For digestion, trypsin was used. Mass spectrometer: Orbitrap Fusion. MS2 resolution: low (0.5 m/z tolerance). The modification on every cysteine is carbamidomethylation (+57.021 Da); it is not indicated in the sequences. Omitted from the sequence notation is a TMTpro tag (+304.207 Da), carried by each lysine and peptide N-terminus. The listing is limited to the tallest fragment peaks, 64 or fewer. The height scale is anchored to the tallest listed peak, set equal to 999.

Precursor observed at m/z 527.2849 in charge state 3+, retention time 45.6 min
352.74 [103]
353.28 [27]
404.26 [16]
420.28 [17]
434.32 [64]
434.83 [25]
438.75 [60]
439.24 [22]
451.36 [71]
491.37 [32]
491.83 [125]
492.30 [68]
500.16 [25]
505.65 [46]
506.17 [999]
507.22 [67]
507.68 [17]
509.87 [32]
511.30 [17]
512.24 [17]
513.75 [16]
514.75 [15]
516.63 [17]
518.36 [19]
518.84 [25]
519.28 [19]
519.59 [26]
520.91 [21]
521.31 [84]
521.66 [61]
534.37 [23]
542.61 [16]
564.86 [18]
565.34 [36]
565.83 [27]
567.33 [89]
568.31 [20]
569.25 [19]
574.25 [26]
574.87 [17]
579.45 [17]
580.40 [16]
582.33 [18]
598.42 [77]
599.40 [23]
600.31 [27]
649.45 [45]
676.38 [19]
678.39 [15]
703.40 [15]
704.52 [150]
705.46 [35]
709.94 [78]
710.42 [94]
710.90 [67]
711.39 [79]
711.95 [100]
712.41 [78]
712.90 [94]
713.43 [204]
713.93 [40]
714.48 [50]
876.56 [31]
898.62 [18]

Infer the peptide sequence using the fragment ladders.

At charge 3+, a precursor m/z of 527.2849 gives a neutral mass of 1578.833 Da.

y series read C-terminus first; origin at water plus a proton (19.018):
y1 451.36: +432.34 = K(+304.21)
y2 598.42: +147.06 = tentatively F, or M(+15.99)
y3 713.43: +115.01 = D
y4 876.56: +163.13 = Y
Final y -> MH+: 703.28 = a stretch of undetermined residues

In the b series, reading runs from the N-terminus and begins at a proton (1.007):
b2 567.33: +566.32 = a gap that could be D + F, or D + M(+15.99), or M + M, or V + Y, after taking off the terminal +304.21
b3 704.52: +137.19 = H

Putting the steps together: (566.32 Da)HYD(147.06 Da)K. This is not a full sequence.

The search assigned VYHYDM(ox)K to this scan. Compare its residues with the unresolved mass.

(tmtpro)-VY accounts for the 566.32 gap (calc. 566.339).
M(ox) accounts for the 147.06 gap (calc. 147.035).
Total: 1578.836 Da calculated, 1578.833 Da from the precursor.

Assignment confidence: firm, 99%
Matched peaks:
ion	m/z
b3++	352.74
y4++	438.75
y1	451.36
b5++	491.83
precursor-H2O+++	521.31
b6++	565.34
b2	567.33
b2 isotope	568.31
y2	598.42
y2 isotope	599.40
b3	704.52
b3 isotope	705.46
y3	713.43
y4	876.56